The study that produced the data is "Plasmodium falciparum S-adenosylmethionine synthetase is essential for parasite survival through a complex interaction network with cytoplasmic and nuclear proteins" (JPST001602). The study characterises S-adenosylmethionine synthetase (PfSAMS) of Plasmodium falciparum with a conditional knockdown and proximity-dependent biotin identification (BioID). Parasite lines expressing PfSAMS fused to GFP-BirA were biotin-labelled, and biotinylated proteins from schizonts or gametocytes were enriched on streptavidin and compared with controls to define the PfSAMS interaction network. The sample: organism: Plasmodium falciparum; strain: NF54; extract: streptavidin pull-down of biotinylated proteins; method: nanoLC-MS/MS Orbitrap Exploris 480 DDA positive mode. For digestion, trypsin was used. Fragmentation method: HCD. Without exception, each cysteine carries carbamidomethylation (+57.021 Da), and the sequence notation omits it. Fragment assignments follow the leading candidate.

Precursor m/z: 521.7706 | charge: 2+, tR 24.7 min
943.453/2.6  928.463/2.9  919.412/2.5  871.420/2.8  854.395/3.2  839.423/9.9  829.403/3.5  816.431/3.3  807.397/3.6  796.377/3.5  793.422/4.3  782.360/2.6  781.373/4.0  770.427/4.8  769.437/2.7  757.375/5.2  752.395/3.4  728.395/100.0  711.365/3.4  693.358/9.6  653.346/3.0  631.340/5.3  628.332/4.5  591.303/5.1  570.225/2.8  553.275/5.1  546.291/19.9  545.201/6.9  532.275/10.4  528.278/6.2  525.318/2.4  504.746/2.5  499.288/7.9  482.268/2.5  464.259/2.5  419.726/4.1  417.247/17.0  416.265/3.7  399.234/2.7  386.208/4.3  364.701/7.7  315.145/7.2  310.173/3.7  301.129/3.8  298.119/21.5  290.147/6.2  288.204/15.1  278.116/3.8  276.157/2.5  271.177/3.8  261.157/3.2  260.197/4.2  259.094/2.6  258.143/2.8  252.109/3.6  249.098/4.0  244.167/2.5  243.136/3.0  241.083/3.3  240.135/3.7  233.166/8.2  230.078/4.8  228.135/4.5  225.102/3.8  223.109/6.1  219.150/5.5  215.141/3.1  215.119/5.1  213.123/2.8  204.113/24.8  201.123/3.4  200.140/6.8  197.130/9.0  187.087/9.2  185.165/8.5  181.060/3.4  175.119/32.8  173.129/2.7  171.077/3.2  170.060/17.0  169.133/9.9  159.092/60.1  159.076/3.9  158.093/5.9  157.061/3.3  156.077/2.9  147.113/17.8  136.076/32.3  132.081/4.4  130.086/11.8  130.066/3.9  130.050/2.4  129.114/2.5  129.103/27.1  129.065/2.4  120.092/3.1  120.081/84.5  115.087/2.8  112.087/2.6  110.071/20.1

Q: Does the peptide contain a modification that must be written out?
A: No, nothing to report.

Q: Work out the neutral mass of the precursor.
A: That works out to 1041.527 Da: (m/z − 1.00728) × 2.

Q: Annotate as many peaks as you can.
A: y1 at 175.119 | y2 at 290.147 | y4 at 532.275 | y5 at 631.340 | y6 at 728.395 | y6^2+ at 364.701 | b2 at 315.145 | y1-NH3 at 158.093 | y6-NH3 at 711.365 | y7-NH3 at 839.423 | y7-H2O^2+ at 419.726 | b2-NH3 at 298.119 | imm(R-NH3) at 112.087 | imm(R) at 129.114 | imm(W) at 159.092

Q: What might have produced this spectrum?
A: WQPVIEDR
Probability correct: 0.99
Probable second peptide in the scan: KQELEENFEELR, 3+, precursor 521.93. Ions: y2 at 288.204 | y3 at 417.247 | b4 at 499.288 | y4 at 546.291 | b5 at 628.332 | y5 at 693.358 | b6 at 757.375 | y6 at 807.397 | b7 at 871.420